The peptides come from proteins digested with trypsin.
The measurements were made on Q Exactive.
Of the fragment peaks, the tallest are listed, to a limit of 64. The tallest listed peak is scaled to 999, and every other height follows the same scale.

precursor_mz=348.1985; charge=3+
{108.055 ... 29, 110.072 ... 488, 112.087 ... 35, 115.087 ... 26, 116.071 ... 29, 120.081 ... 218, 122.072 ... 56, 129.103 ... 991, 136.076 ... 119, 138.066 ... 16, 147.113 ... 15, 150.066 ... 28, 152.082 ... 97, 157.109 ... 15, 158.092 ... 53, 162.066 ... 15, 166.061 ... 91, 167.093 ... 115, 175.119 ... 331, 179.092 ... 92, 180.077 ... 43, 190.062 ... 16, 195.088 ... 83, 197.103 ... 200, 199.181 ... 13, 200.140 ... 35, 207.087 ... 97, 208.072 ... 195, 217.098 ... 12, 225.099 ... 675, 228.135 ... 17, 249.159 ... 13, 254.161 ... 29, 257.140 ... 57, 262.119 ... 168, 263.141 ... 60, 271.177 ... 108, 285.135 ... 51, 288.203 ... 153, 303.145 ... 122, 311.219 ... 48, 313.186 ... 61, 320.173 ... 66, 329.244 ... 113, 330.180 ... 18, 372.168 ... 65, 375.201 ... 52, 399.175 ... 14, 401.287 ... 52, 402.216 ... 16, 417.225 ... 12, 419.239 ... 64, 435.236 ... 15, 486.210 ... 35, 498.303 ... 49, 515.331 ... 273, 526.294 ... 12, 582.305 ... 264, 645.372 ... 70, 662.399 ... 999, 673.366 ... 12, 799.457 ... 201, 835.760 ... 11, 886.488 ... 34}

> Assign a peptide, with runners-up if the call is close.
GVSHFNILR (confidence 99%)

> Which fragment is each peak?
110.072 is immonium H, 112.087 is immonium R-NH3, 120.081 is immonium F, 129.103 is a2, 157.109 is y1-H2O, 158.092 is y1-NH3, 175.119 is y1, 197.103 is int. SH-CO, 200.140 is int. NI-CO, 207.087 is int. SH-H2O, 225.099 is int. SH, 228.135 is int. NI, 257.140 is int. HF-CO, 262.119 is int. FN, 271.177 is y2-NH3, 285.135 is int. HF, 288.203 is y2, 372.168 is int. SHF, 375.201 is int. FNI, 399.175 is int. HFN, 401.287 is y3, 435.236 is y7-NH3++, 486.210 is int. SHFN, 498.303 is y4-NH3, 515.331 is y4, 645.372 is y5-NH3, 662.399 is y5, 799.457 is y6, 886.488 is y7

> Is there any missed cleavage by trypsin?
None.

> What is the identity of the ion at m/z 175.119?
Ion y1 is the peak at m/z 175.119: the last residue (R), charge 1+.

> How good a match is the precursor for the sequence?
The calculated m/z comes out at 348.1979, for an error of +1.6 ppm.